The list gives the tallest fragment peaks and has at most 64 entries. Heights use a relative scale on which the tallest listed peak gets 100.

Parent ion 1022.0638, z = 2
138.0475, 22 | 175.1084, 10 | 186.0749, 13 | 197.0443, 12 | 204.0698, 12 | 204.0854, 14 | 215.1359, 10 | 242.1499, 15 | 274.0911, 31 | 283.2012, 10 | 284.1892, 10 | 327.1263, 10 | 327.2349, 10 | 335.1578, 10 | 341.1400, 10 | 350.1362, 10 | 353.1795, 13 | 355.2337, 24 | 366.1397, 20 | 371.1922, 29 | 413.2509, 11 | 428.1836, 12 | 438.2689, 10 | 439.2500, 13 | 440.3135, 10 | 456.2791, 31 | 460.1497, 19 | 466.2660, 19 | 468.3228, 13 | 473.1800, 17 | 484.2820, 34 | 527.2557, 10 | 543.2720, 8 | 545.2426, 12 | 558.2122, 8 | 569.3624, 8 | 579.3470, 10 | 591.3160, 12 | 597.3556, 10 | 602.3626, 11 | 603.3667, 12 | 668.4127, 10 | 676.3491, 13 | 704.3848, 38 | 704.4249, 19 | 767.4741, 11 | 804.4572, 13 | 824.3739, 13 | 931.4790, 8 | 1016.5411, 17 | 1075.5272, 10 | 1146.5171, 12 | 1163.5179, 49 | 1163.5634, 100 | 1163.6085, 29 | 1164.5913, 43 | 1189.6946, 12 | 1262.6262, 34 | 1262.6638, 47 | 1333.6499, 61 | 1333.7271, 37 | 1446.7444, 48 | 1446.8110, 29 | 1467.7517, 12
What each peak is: 215.1359 -> a(2), 242.1499 -> IAG internal, 353.1795 -> b(4)-H2O, 355.2337 -> IAGL internal, 371.1922 -> b(4), 460.1497 -> PSC(cam)D internal, 466.2660 -> b(5)-H2O, 484.2820 -> b(5), 579.3470 -> b(6)-H2O, 591.3160 -> y(5), 597.3556 -> b(6), 704.3848 -> y(6), 1146.5171 -> y(10)-NH3, 1163.5179 -> y(10), 1262.6262 -> y(11), 1333.6499 -> y(12), 1446.7444 -> y(13)
Proposed peptide: EIAGLLLAVPSC(cam)DISLTDR [highly likely, 90%]
Modifications: carbamidomethylation on C12 | Molecular formula: C88H151N23O30S | Precursor mass error: +20.2 ppm | Explained intensity: 35% | Cleavages seen: 8 of 18 | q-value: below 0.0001 | Protein's organism: Homo sapiens | Observed mass: 2042.113 Da

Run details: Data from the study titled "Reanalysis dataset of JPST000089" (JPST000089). The biological source of the sample is Homo sapiens. Conditions of this sample: strain: TIG-120; material: dermal fibroblast cells. The digestion used trypsin. Instrument used: TripleTOF 5600.